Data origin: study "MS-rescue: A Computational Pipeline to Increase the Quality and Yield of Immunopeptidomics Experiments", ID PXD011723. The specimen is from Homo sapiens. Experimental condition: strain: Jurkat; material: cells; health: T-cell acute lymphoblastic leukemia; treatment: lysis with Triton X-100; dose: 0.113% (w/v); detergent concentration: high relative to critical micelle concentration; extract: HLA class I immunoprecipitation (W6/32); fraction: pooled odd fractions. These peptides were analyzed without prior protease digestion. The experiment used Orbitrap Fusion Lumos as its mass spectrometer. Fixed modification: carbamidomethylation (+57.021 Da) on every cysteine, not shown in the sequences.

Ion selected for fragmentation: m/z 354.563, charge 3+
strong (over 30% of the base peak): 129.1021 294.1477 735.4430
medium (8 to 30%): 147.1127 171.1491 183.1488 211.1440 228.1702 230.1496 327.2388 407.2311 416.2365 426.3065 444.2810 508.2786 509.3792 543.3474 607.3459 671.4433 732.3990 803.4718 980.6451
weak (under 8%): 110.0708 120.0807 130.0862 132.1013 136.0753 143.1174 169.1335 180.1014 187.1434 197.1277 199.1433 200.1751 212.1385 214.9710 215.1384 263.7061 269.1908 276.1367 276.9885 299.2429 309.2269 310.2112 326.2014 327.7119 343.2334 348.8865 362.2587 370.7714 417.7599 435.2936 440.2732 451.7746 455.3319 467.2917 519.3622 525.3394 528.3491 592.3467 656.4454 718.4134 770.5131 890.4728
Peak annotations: y1 +K at 147.1127, y2 +M(+15.99) at 294.1477, y3 +I at 407.2311, y4 +T at 508.2786, y5 +V at 607.3459, y6 +K at 735.4430, y7²⁺ +V at 417.7599, y8²⁺ +V at 467.2917, b2 +KV at 228.1702, b3 +V at 327.2388, b4 +K at 455.3319, y1-H2O at 129.1021, y1-NH3 at 130.0862, y2-CH4SO at 230.1496, y2-H2O at 276.1367, y3-CH4SO at 343.2334, y4-CH4SO at 444.2810, y5-CH4SO at 543.3474, y6-CH4SO at 671.4433, y6-NH3 at 718.4134, y7-CH4SO at 770.5131, y8-CH4SO²⁺ at 435.2936, b2-NH3 at 211.1440, b3-H2O at 309.2269, b3-NH3 at 310.2112, b5-NH3²⁺ at 269.1908, a2 at 200.1751, a3 at 299.2429, p-NH3³⁺ at 348.8865, internal VVKV at 426.3065
Candidate: KVVKVTIM(+15.99)K
Reliability: very strong
Runners-up: -
Modified residues: oxidation on M8; Molecular formula: C48H92N12O12S; Theoretical neutral mass: 1060.6678 Da; Matched intensity: 64%; Bond coverage: 8 of 8; Source protein: Zinc finger CCHC-type and RNA-binding motif-containing protein 1 (ZCRB1, Q8TBF4)